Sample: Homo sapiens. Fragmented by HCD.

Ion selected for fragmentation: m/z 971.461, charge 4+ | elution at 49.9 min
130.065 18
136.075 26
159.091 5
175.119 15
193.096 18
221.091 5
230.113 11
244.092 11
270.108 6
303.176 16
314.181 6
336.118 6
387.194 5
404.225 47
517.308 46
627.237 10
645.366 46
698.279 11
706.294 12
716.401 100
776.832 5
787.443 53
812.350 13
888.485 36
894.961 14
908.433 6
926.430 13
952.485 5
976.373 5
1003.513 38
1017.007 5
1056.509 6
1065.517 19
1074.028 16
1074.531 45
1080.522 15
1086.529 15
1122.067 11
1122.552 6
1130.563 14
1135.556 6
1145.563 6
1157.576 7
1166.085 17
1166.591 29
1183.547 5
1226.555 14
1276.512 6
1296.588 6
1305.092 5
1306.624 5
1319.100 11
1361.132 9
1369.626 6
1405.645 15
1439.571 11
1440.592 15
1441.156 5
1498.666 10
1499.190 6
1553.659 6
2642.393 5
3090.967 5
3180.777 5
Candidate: GYDQYAYDGKDYIALNEDLRSWTAADTAAQITQR - 99%
Matched intensity: 72%
Assignments:
136.075 imm. Y
159.091 imm. W
175.119 y1+
193.096 a2+
221.091 b2+
230.113 TQ internal
244.092 DQ internal
303.176 y2+
314.181 y5-H2O++
336.118 b3+
387.194 y3-NH3+
404.225 y3+
517.308 y4+
627.237 b5+
645.366 y5+
698.279 b6+
716.401 y6+
776.832 b13++
787.443 y7+
812.350 b14++
888.485 y8+
894.961 y16++
952.485 y17++
976.373 b8+
1003.513 y9+
1017.007 y18++
1065.517 y19-NH3++
1074.028 y19++
1122.067 y20-NH3++
1130.563 y20++
1157.576 y21-NH3++
1166.085 y21++
1166.591 y21++ 13C
1276.512 b11+
1319.100 b22++
1369.626 b23++
1439.571 b12+